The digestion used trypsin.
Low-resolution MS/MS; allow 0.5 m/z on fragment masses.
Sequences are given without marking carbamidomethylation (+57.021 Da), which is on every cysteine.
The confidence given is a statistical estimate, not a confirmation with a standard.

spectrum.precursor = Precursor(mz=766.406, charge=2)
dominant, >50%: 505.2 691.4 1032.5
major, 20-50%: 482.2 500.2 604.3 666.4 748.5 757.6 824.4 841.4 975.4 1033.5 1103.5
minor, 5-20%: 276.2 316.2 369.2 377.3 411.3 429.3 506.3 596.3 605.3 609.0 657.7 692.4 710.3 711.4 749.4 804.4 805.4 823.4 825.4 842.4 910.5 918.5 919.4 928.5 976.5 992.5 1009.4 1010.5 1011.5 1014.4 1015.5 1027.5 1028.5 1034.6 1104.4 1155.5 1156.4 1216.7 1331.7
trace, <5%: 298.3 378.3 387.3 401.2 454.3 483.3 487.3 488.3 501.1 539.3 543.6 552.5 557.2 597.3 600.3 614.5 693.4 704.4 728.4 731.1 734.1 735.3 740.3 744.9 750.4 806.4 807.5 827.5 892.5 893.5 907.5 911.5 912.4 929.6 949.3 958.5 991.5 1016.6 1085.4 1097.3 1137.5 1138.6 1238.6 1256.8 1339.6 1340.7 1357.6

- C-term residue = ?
  R = arginine.

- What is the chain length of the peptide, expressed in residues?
  The peptide is 15 residues long.

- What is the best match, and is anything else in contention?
  SIDLAGGNLSVQTTR
Estimated probability: 0.99

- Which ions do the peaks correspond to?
  276.2 y2, 377.3 y3, 505.2 y4, 604.3 y5, 691.4 y6, 804.4 y7, 918.5 y8, 975.4 y9, 1032.5 y10, 1103.5 y11, 1216.7 y12, 609.0 y12 2+, 1331.7 y13, 666.4 y13 2+, 316.2 b3, 429.3 b4, 500.2 b5, 557.2 b6, 728.4 b8, 841.4 b9, 928.5 b10, 1027.5 b11, 1155.5 b12, 1357.6 b14, 487.3 y4-H2O, 958.5 y9-NH3, 1014.4 y10-H2O, 1015.5 y10-NH3, 411.3 b4-H2O, 482.2 b5-H2O, 539.3 b6-H2O, 596.3 b7-H2O, 710.3 b8-H2O, 711.4 b8-NH3, 823.4 b9-H2O, 824.4 b9-NH3, 1009.4 b11-H2O, 1137.5 b12-H2O, 1138.6 b12-NH3, 1238.6 b13-H2O, 1339.6 b14-H2O, 401.2 a4, 757.6 parent-H2O 2+, 378.3 y3 M+1, 483.3 b5-H2O M+1, 501.1 b5 M+1, 506.3 y4 M+1, 597.3 b7-H2O M+1, 605.3 y5 M+1, 692.4 y6 M+1, 805.4 y7 M+1, 825.4 b9-NH3 M+1, 842.4 b9 M+1, 919.4 y8 M+1, 929.6 b10 M+1, 976.5 y9 M+1, 1016.6 y10-NH3 M+1, 1028.5 b11 M+1, 1033.5 y10 M+1, 1104.4 y11 M+1, 1156.4 b12 M+1